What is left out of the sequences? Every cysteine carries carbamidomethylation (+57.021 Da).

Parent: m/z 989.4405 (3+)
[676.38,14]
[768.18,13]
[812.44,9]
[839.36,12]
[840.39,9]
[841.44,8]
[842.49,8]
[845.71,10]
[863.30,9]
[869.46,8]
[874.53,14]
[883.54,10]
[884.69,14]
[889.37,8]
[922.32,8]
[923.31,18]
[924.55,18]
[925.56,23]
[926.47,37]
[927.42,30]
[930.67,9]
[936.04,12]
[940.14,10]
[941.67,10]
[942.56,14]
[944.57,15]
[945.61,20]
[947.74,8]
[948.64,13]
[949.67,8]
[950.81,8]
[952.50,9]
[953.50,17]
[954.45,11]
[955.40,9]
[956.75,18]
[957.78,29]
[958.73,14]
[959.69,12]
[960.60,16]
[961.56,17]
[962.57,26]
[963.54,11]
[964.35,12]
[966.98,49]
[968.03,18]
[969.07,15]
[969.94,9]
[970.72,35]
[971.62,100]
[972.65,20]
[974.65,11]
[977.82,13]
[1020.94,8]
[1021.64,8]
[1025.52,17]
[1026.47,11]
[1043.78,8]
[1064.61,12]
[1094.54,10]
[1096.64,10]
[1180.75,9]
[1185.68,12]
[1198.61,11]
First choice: GVDPTKDVACYCTQSSTAVSACNEFAK
Match confidence: fairly high, 90%
Runners-up: none in contention
Modifications: only the fixed ones; Chemical formula: C122H192N34O46S3; Calculated mass: 2965.2892 Da; Share of listed intensity explained: 31%; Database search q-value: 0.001; Protein's organism: Chlamydomonas reinhardtii; Precursor neutral mass: 2965.300 Da
Marked peaks:
[676.38,14] [?]
[768.18,13] [?]
[812.44,9] [b8]
[839.36,12] [y7]
[840.39,9] [?]
[841.44,8] [?]
[842.49,8] [?]
[845.71,10] [?]
[863.30,9] [?]
[869.46,8] [?]
[874.53,14] [?]
[883.54,10] [b9]
[884.69,14] [?]
[889.37,8] [?]
[922.32,8] [?]
[923.31,18] [?]
[924.55,18] [?]
[925.56,23] [?]
[926.47,37] [y8]
[927.42,30] [?]
[930.67,9] [?]
[936.04,12] [b17^2+]
[940.14,10] [?]
[941.67,10] [?]
[942.56,14] [?]
[944.57,15] [?]
[945.61,20] [?]
[947.74,8] [?]
[948.64,13] [?]
[949.67,8] [?]
[950.81,8] [?]
[952.50,9] [?]
[953.50,17] [?]
[954.45,11] [?]
[955.40,9] [?]
[956.75,18] [?]
[957.78,29] [?]
[958.73,14] [?]
[959.69,12] [?]
[960.60,16] [?]
[961.56,17] [?]
[962.57,26] [y17^2+ or b18-H2O^2+]
[963.54,11] [?]
[964.35,12] [?]
[966.98,49] [?]
[968.03,18] [?]
[969.07,15] [?]
[969.94,9] [?]
[970.72,35] [y26^3+]
[971.62,100] [b18^2+]
[972.65,20] [?]
[974.65,11] [?]
[977.82,13] [?]
[1020.94,8] [b19^2+]
[1021.64,8] [?]
[1025.52,17] [y9]
[1026.47,11] [y9 isotope]
[1043.78,8] [b10]
[1064.61,12] [b20^2+]
[1094.54,10] [?]
[1096.64,10] [y10]
[1180.75,9] [?]
[1185.68,12] [?]
[1198.61,11] [?]

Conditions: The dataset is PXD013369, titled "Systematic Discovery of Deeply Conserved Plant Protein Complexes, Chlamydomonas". Sample from Chlamydomonas reinhardtii. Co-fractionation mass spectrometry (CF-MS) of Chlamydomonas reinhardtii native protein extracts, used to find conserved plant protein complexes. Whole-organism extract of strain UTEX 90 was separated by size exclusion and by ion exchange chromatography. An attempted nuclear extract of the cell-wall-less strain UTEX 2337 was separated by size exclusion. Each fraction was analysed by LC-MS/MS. Sample details: run type: fraction series; material: whole cells; fraction: 50. The digesting enzyme was trypsin. Fragment ions were generated by CID. The fragment scans are low resolution (about ±0.5 m/z).